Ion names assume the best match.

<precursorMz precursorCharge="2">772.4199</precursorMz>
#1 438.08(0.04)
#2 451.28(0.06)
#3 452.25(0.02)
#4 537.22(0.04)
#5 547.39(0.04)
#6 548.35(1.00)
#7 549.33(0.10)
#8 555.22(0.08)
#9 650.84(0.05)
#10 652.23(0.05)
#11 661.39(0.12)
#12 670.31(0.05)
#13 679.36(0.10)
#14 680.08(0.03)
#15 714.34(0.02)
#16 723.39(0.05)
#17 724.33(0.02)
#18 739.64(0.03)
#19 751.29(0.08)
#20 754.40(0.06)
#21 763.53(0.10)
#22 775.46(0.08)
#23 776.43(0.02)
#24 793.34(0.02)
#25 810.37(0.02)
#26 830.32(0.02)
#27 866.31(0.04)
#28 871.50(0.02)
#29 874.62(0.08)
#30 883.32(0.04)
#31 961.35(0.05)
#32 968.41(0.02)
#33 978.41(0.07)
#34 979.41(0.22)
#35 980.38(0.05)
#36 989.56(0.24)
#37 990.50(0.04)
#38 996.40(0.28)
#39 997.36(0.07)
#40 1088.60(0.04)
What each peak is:
- y2, 548.35
- b10, 996.40
- y6, 989.56
- b10-NH3, 979.41
- y3, 661.39
- y10^2+, 679.36
- y2 M+1, 549.33
- parent-H2O^2+, 763.53
- y5, 874.62
- y4, 775.46
- b6, 555.22
- b8-H2O, 751.29
- b10 M+1, 997.36
- b10-H2O, 978.41
- y1, 451.28
- b10-NH3 M+1, 980.38
- b7, 670.31
- y9^2+, 650.84
- b7-H2O, 652.23
- y7, 1088.60
- b9-NH3, 866.31
- y6 M+1, 990.50
- b6-H2O, 537.22
- b9, 883.32
- b5-H2O, 438.08
- y1 M+1, 452.25
- a10, 968.41
- y4 M+1, 776.43
Match: GEGPDVDVNLPK(tmtpro)
Certainty: secure
Mods: a TMTpro tag on K12 | Elemental formula: C61[13C]7H111N15[15N]2O23 | Calculated monoisotopic mass: 1542.8214 Da | Explained intensity: 89% | Source protein: Neuroblast differentiation-associated protein AHNAK (AHNAK, Q09666) | Neutral mass: 1542.825 Da

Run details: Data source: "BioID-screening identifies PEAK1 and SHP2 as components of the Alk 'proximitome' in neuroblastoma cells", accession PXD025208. The biological source of the sample is Homo sapiens. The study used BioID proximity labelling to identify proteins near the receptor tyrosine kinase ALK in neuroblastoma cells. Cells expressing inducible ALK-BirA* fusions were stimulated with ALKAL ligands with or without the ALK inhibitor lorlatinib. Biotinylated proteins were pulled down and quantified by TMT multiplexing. enzyme=trypsin. Spectra were recorded on Orbitrap Fusion Lumos using CID fragmentation. Low-resolution MS/MS; allow 0.5 m/z on fragment masses.